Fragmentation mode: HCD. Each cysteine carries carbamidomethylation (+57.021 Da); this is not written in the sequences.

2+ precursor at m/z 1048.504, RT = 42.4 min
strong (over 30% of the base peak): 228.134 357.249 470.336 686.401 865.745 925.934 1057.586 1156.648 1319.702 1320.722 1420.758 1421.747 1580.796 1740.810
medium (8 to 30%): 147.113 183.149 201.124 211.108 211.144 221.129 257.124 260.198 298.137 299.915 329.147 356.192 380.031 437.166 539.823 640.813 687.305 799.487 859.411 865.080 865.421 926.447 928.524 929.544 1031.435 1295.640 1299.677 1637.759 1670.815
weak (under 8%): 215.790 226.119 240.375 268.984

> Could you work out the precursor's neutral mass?
It comes to 2094.993 Da, via (m/z − 1.00728) × 2.

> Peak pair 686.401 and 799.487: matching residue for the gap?
Observed 113.086, residue mass 113.084, matched to leucine or isoleucine (L/I).

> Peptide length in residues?
17 residues.

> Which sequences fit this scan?
VQQCCTYVEEITDLPIK, probability 99%

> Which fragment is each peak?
{"y1": 147.113, "y2": 260.198, "y3": 357.249, "y4": 470.336, "y6": 686.401, "y7": 799.487, "y8": 928.524, "y9": 1057.586, "y10": 1156.648, "y11": 1319.702, "y12": 1420.758, "y13": 1580.796, "y14": 1740.810, "b2": 228.134, "b3": 356.192, "y15-H2O²⁺": 925.934, "y15-NH3²⁺": 926.447, "b2-NH3": 211.108, "LP-CO internal": 183.149, "LP internal": 211.144, "QQ internal": 257.124}

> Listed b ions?
b2 and b3.

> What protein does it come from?
26S proteasome non-ATPase regulatory subunit 12 (PSMD12, O00232), residues 105 to 121.

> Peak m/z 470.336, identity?
Peak m/z 470.336 -> y4: the last 4 residues (LPIK), charge 1+.